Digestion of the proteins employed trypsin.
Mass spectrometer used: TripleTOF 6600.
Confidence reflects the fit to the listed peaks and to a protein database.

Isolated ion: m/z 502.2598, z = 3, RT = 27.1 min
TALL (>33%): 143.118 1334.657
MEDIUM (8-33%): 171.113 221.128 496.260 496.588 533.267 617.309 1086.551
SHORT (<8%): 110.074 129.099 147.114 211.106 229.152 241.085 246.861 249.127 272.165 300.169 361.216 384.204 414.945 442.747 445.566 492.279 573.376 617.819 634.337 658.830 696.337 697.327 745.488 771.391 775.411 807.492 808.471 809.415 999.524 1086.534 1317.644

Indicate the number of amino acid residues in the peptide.
14 residues long.

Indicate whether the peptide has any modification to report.
The answer is no.

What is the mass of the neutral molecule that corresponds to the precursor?
Neutral mass = 3 × (m/z − 1.00728) = 1503.758 Da.

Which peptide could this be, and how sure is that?
AVTFSDLHTESGLK
Est. probability: 0.99
Could also be: none in contention

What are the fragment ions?
m/z 1334.66: y12
m/z 143.12: a2
m/z 171.11: b2
m/z 617.31: y11²⁺
m/z 496.26: precursor-H2O³⁺
m/z 496.59: precursor-NH3³⁺
m/z 1086.53: y10
m/z 658.83: y12-H2O²⁺
m/z 1317.64: y12-NH3
m/z 634.34: y6
m/z 272.17: b3
m/z 771.39: y7
m/z 147.11: y1
m/z 442.75: y8²⁺
m/z 110.07: imm. H
m/z 999.52: y9

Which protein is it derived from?
Elongation factor 1-beta 1 like (CEY00_Acc10657, A0A2R6R6G5), residues 2 to 15.

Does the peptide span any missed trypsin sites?
Count: 0.

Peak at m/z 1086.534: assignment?
Assignment for m/z 1086.534: y10, i.e. the last 10 residues (SDLHTESGLK), charge 1+.

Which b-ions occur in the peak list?
b2 and b3.